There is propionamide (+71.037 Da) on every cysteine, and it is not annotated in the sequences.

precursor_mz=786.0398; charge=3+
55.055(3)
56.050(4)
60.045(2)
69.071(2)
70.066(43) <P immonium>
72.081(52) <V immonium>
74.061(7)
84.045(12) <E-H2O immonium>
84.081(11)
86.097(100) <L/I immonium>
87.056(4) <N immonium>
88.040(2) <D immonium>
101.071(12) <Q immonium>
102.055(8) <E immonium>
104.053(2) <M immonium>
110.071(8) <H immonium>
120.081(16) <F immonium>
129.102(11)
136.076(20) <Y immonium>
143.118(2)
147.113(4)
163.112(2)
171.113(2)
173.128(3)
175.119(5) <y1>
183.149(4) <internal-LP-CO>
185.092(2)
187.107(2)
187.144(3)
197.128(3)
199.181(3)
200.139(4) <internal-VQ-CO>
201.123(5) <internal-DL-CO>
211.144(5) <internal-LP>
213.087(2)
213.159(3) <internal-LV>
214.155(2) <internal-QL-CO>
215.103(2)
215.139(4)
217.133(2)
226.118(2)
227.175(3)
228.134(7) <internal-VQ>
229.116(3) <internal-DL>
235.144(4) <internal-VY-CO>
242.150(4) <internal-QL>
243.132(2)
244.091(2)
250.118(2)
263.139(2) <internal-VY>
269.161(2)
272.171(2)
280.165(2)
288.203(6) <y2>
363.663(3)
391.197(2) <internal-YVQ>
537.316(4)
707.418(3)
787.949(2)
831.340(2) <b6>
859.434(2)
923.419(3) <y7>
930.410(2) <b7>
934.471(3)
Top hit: HNYECLVYVQLPFM(+15.99)EDLR (prob. 85%)
Chemical formula: C106H158N26O31S2
Explained intensity: 75%
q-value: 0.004
From protein: X-ray repair cross-complementing protein 5 (XRCC5, P13010)
Position in protein: 414-431
Neutral mass: 2355.098 Da

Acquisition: Species sampled: Homo sapiens. Proteins were cut into peptides with trypsin. How were the spectra acquired? On Q Exactive HF, using HCD.